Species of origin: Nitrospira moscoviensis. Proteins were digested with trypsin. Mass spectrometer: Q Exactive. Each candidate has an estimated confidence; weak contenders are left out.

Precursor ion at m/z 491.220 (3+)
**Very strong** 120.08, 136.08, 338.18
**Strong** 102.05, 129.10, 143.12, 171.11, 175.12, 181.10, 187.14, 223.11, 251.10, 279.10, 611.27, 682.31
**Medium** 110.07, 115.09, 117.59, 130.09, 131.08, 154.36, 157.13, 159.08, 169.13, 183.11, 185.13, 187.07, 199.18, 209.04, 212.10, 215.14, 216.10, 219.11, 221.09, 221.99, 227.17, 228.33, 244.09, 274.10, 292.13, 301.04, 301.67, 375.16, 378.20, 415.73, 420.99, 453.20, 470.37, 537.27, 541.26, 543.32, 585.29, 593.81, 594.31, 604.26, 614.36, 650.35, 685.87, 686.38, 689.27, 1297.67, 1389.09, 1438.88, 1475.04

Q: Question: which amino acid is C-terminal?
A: R, that is, arginine.

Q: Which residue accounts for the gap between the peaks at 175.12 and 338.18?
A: The two peaks differ by 163.06; this matches tyrosine (Y), residue mass 163.06.

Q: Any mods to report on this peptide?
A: The answer is no.

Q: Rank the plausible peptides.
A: SYYQTFASADYR
Confidence: 99%

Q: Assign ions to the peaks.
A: {"imm(F)": 120.08, "int. AS-CO": 131.08, "imm(Y)": 136.08, "int. AS": 159.08, "y1": 175.12, "int. AD": 187.07, "int. FA": 219.11, "a2": 223.11, "b2": 251.10, "int. SAD": 274.10, "int. DY": 279.10, "y2": 338.18, "y3": 453.20, "y5": 611.27, "y6": 682.31}